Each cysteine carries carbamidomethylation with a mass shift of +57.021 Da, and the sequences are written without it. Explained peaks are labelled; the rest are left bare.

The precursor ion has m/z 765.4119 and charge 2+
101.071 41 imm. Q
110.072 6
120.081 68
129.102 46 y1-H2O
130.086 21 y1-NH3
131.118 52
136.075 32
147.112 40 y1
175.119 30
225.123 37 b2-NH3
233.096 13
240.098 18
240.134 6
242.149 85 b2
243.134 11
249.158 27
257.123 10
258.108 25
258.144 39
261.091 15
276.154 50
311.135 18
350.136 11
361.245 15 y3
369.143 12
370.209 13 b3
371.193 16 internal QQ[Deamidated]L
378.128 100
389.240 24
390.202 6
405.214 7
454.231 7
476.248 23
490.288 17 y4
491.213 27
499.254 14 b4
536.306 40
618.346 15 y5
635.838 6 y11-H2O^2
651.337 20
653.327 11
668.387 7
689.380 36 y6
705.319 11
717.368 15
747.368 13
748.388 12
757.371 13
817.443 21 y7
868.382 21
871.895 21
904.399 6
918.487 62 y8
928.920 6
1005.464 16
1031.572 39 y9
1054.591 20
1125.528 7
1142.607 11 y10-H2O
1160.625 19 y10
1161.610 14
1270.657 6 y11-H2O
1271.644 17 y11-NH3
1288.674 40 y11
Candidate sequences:
#1 LQQQ[Deamidated]LTQAQETLK (probable)
#2 LQQ[Deamidated]QLTQAQETLK (unlikely)
Mods: deamidation on Q4 | Chemical formula: C65H112N18O24 | Error: -0.3 ppm | Matched intensity: 41% | Source protein: Transducin beta-like protein 2 (TBL2, Q9Y4P3) | Species: Homo sapiens | Residues the ladder does not order: L1-Q2, T11-L12

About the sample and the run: Origin (species): Homo sapiens. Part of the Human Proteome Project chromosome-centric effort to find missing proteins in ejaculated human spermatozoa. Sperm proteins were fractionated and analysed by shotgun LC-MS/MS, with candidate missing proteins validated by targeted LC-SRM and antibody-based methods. Experimental condition: material: ejaculated spermatozoa. Digest: trypsin. Acquired with HCD fragmentation.